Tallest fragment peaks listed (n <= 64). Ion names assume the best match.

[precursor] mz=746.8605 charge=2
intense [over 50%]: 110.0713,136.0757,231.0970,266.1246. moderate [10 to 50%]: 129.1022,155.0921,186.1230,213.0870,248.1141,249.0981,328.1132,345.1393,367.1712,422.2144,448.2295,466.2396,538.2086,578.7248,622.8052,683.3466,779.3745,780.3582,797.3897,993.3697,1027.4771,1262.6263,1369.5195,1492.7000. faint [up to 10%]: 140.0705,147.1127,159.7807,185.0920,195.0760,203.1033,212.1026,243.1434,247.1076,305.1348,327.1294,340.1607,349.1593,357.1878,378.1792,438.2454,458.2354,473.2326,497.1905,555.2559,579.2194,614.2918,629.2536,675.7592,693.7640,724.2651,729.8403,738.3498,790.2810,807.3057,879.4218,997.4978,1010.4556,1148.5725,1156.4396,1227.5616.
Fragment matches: imm H (110.07), internal GK (186.12), internal NP (212.10), y2-H2O (213.09), y2 (231.10), internal KN (243.14), b2-H2O (248.11), b2-NH3 (249.10), b2 (266.12), y3-H2O (327.13), y3-NH3 (328.11), internal PQN (340.16), y3 (345.14), b3-H2O (349.16), internal GGKN (357.19), b3 (367.17), a4 (438.25), b4-H2O (448.23), b4 (466.24), y4 (473.23), y11-NH3++ (555.26), y12++ (614.29), b12-H2O++ (622.81), precursor-NH3++ (738.35), y10-NH3 (1010.46), y10 (1027.48), b11 (1148.57), b12 (1262.63), precursor (1492.70)
Top candidate: HQTVPQNTGGKNPD, probable, 90%
Elemental formula: C61H97N21O23
Theoretical neutral mass: 1491.7066 Da
Precursor error: -0.1 ppm
Share of listed intensity explained: 62%
Source protein: Serotransferrin (TF, P02787)
Residues: 554-567
Organism: Homo sapiens
Cleavage: one end was not made by the enzyme

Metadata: Sample organism: Homo sapiens. The sample: material: cerebrospinal fluid. The protease here was trypsin. The experiment used Q Exactive as its mass spectrometer. These are deconvoluted peaks, so an ion of higher charge, the precursor included, can appear at its 1+ m/z.